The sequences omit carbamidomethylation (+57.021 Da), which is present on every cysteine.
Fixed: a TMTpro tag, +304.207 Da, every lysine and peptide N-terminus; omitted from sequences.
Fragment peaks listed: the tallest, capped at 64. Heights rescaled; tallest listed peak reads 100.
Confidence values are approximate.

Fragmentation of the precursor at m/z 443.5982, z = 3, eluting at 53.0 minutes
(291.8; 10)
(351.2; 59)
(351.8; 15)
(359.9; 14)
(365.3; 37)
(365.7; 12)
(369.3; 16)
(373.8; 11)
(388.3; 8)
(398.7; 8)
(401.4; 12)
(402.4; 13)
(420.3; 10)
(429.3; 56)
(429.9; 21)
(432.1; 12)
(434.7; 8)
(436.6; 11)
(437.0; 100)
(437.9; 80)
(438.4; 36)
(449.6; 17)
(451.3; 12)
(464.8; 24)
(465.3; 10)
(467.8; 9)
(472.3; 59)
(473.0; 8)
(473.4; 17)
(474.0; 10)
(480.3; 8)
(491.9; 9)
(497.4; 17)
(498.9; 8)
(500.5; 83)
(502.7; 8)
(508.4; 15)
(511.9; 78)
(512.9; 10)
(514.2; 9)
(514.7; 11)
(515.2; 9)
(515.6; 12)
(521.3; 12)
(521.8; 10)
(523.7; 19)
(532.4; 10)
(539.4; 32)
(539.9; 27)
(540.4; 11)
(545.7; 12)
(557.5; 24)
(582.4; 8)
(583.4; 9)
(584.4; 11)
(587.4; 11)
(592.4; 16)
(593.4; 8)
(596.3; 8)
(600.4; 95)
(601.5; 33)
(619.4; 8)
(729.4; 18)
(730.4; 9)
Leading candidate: TWHQALLR
ID confidence: very strong, 98%
Calculated monoisotopic mass: 1327.7685 Da | Error: +3.2 ppm | Backbone bonds with an ion: 5 of 7
What each peak is: y(3) = 401.4, y(4) = 472.3, y(5) = 600.4, y(6)++ = 369.3, b(2) = 592.4, b(3) = 729.4, b(3)++ = 365.3, b(4)++ = 429.3, b(5)++ = 464.8, b(6)++ = 521.3, b(2) isotope = 593.4, y(5) isotope = 601.5, b(3) isotope = 730.4

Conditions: The sample was prepared from Macaca mulatta. Conditions of this sample: run type: fraction series; material: seminal fluid; mixed conditions: pre-THC, moderate THC, heavy THC and post-discontinuation samples plus pooled reference. The proteins were cleaved with trypsin. Recorded on Orbitrap Fusion. MS2 resolution: low (0.5 m/z tolerance).